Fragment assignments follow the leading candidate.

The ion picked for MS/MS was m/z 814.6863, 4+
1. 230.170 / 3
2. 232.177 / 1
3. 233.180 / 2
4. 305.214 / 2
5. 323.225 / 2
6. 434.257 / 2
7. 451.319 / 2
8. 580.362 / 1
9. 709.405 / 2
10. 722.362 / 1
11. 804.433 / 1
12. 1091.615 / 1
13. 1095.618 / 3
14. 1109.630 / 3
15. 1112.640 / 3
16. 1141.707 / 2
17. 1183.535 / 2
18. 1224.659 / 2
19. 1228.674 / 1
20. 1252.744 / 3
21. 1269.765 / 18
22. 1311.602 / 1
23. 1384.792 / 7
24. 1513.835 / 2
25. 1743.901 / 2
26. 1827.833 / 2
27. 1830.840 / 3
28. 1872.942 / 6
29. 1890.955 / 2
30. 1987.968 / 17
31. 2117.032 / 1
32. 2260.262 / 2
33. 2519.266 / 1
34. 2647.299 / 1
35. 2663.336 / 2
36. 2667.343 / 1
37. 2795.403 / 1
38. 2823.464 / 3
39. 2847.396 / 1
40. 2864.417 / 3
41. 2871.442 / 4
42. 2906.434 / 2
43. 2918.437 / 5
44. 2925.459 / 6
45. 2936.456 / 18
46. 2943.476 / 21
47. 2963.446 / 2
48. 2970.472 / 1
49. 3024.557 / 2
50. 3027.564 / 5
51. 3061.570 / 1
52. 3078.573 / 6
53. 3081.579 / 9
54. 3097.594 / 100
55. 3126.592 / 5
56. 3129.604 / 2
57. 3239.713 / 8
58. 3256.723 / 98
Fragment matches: no ion series assigned
Candidates, best first: no confident match
Precursor neutral mass: 3254.716 Da

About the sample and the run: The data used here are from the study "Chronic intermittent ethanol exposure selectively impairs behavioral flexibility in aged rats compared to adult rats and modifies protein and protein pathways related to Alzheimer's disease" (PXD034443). Sampled organism(s): Rattus norvegicus. Sample details: material: hippocampus; time: aged (70 weeks old at start); tmt mix: ethanol gavage and water gavage rats; fraction: 17. Peptides were produced with trypsin as the protease. The mass spectrometer was Q Exactive HF.